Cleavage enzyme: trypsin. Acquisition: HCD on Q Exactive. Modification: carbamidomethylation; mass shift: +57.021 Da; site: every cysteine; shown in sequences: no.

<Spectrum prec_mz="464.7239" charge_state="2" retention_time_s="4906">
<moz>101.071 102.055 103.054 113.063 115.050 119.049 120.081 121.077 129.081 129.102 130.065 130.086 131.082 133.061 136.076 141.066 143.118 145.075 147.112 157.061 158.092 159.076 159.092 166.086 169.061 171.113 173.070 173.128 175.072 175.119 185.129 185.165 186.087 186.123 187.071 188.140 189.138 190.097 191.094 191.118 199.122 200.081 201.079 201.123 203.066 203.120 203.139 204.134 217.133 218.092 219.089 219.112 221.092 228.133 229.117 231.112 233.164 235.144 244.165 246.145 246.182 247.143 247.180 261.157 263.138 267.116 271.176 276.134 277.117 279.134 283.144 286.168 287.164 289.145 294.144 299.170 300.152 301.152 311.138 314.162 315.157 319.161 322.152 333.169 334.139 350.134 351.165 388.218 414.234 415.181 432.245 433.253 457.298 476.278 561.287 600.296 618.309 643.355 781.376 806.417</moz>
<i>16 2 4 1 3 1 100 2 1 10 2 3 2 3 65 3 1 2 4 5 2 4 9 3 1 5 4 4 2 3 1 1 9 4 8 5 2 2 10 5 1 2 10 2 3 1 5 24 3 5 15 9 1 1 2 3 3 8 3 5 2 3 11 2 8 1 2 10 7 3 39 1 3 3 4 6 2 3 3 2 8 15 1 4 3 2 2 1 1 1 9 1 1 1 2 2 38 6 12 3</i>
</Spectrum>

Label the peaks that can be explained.
147.112 y1 +K, 204.134 y2 +G, 319.161 y3 +D, 432.245 y4 +L, 561.287 y5 +E, 618.309 y6 +G, 781.376 y7 +Y, 311.138 b2 +FY, 129.102 y1-H2O, 130.086 y1-NH3, 186.123 y2-H2O, 301.152 y3-H2O, 414.234 y4-H2O, 600.296 y6-H2O, 283.144 a2, 159.076 int. GE-CO, 169.061 int. GE-H2O, 187.071 int. GE, 201.123 int. LD-CO, 221.092 int. YG, 229.117 int. LD, 300.152 int. GEL, 350.134 int. YGE, 415.181 int. GELD, 102.055 imm E, 120.081 imm F, 136.076 imm Y

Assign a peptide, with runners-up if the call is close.
FYGELDGK
Match probability: 99%

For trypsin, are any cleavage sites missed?
Missed cleavages: none.

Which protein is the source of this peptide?
Polyunsaturated fatty acid specific elongation enzyme 1 (PSE1, Q8S4Q5), residues 7 to 14.

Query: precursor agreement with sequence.
We calculate m/z 464.7242, so the error is -0.6 ppm.